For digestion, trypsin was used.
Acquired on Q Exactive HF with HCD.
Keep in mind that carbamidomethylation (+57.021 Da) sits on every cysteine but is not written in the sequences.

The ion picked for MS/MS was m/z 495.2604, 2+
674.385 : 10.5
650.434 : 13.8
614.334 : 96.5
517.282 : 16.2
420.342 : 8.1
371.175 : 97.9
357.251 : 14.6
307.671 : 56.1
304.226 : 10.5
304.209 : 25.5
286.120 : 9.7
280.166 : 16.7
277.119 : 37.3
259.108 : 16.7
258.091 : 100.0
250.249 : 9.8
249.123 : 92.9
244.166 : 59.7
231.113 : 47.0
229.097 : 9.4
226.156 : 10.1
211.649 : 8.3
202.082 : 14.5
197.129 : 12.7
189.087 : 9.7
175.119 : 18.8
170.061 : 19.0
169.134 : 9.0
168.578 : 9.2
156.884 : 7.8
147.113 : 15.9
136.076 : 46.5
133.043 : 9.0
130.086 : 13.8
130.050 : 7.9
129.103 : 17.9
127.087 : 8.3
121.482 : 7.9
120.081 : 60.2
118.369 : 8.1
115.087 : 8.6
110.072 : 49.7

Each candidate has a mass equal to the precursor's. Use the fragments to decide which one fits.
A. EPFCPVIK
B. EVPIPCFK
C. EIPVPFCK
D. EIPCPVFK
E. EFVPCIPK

Answer: E (EFVPCIPK). Matched b and y ions per candidate: 1 for A, 1 for B, 1 for C, 1 for D and 7 for E.

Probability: 99%
Explained peaks:
120.081: imm. F
129.103: y1-H2O
130.086: y1-NH3
133.043: imm. C(cam)
147.113: y1
169.134: int. VP-CO
197.129: int. VP
226.156: y2-H2O
244.166: y2
249.123: a2
258.091: int. PC
259.108: b2-H2O
277.119: b2
307.671: y5²⁺
357.251: y3
371.175: int. PCI
517.282: y4
614.334: y5